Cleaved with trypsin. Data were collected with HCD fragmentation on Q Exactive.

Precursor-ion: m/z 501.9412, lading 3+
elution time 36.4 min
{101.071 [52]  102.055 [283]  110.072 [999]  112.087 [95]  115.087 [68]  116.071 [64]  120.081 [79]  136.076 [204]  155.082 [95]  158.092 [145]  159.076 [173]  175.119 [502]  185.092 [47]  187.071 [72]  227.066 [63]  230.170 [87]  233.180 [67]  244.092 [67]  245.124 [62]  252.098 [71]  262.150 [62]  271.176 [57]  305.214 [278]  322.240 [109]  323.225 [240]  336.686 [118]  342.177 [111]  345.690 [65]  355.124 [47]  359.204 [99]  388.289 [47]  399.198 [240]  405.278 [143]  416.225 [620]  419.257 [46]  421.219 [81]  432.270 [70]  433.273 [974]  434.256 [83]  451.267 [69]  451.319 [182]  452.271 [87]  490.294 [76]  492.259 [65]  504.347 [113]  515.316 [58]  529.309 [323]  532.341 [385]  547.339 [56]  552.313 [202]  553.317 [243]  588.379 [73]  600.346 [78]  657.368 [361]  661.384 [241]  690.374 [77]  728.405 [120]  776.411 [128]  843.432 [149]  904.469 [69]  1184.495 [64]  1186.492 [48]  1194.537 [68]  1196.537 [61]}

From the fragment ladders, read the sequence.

Precursor: m/z 501.9412; charge: 3+; neutral mass: 1502.802 Da.

y ladder, read from the C-terminal end, beginning with water plus a proton (19.018):
y1 175.119: +156.101 = R
y2 262.150: +87.031 = S
y3 359.204: +97.054 = P
y4 416.225: +57.021 = G
y5 529.309: +113.084 = L/I
y6 600.346: +71.037 = A
y7 657.368: +57.022 = G
y8 728.405: +71.037 = A
y9 843.432: +115.027 = a mass that would fit D
MH+ minus the last y ion: 660.38 = residues left unassigned

b ions read from the N-terminal end; the starting point is a proton (1.007):
b1 433.273: +432.266 = Q with the terminal +304.21
b2 532.341: +99.068 = V
b3 661.384: +129.043 = E
b4 776.411: +115.027 = a mass that would fit D
b 904.469: +128.058 = a gap that could be Q, or A + G

From these steps alone: (+304.21)-QVE<115.027>AGALGPSR. Mass does not tell L from I, so L stands for either.

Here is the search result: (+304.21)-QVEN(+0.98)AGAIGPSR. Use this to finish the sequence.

115.027: N(+0.98), 115.027 by calculation
Whole peptide: calculated 1502.801 Da, measured 1502.802.

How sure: 99%
Identified fragments: imm(Q) 101.071, imm(E) 102.055, imm(R-NH3) 112.087, internal GP 155.082, y1-NH3 158.092, internal N(+0.98)A-CO 159.076, y1 175.119, internal PS 185.092, internal N(+0.98)A 187.071, internal N(+0.98)AG 244.092, y2-NH3 245.124, y2 262.150, tag ion 305.214, y3-NH3 342.177, y3 359.204, y4-NH3 399.198, a1 405.278, y4 416.225, b1 433.273, a2 504.347, b2-NH3 515.316, y5 529.309, b2 532.341, y6 600.346, y7 657.368, b3 661.384, y8 728.405, b4 776.411, y9 843.432, b6 904.469